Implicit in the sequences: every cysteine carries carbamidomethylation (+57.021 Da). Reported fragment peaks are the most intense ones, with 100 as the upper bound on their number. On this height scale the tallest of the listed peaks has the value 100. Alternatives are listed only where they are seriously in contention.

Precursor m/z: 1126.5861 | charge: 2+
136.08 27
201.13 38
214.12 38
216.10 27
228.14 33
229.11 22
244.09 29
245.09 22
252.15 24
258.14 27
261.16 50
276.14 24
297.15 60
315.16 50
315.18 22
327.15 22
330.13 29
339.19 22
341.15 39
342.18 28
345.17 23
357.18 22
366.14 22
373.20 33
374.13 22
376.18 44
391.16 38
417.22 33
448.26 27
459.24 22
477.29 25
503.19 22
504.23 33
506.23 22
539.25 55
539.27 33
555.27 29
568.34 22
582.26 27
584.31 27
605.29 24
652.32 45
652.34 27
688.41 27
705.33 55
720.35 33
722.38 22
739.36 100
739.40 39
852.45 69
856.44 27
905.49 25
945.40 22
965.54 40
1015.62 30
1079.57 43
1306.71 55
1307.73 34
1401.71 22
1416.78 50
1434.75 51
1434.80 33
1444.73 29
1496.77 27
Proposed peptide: VNTFQDLQNLNLLSLYDNK 99%
Modified residues: none
Formula: C100H158N26O33
Theoretical neutral mass: 2251.1485 Da
Precursor error: +4.1 ppm
Intensity explained: 35%
Backbone bonds with an ion: 13 of 18
Protein match: Slit homolog 3 protein (SLIT3, O75094)
Position in protein: 396-414
Taxon: Homo sapiens
Neutral mass: 2251.158 Da
Order taken from the database: V1-N2, F4-D6, N9-L10, N18-K19
Fragment assignments: immonium Y (136.08) | b2 (214.12) | y2 (261.16) | b3 (315.16) | internal QDL (357.18) | y3 (376.18) | y4 (539.25) | y5 (652.34) | b6 (705.33) | y6 (739.36) | y7 (852.45) | y8 (965.54) | y9 (1079.57) | y11 (1306.71) | y12 (1434.75) | b13-NH3 (1496.77)

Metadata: Sampled organism(s): Homo sapiens. Proteolytic enzyme: trypsin. The mass spectrometer was TripleTOF 5600.